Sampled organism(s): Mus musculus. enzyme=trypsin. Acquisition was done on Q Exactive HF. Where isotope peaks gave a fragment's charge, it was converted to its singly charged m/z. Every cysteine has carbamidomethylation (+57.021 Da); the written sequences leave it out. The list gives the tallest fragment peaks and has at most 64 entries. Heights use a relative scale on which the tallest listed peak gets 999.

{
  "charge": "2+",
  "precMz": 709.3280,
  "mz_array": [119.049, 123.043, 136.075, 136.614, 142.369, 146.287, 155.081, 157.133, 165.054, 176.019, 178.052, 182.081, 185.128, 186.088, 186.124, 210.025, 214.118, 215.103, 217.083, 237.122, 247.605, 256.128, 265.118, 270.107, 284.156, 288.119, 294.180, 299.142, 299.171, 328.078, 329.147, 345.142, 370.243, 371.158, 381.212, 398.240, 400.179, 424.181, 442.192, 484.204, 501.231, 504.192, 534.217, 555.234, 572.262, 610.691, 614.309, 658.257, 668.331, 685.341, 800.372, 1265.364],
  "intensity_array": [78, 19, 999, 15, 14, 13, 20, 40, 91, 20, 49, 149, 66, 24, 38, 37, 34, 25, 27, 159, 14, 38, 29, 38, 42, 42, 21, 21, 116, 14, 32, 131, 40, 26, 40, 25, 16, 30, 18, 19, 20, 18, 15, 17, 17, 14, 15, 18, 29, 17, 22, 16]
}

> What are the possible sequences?
IANVDTADTATYY (prob. 99%)

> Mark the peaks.
182.081 y1, 345.142 y2, 185.128 b2, 299.171 b3, 398.240 b4, 614.309 b6, 685.341 b7, 800.372 b8, 381.212 b4-NH3, 668.331 b7-NH3, 157.133 a2, 370.243 a4, 186.088 internal AN, 186.124 internal NV-CO, 214.118 internal NV, 215.103 internal VD, 217.083 internal DT, 237.122 internal TY-CO, 265.118 internal TY, 270.107 internal DTA-H2O, 288.119 internal DTA, 400.179 internal ANVD, 136.075 immonium Y

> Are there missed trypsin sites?
Missed cleavages: none.

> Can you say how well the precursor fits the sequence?
The error is +0.4 ppm relative to the theoretical m/z of 709.3277.

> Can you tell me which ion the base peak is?
m/z 136.075 is assigned as immonium Y, that is, the immonium ion of tyrosine.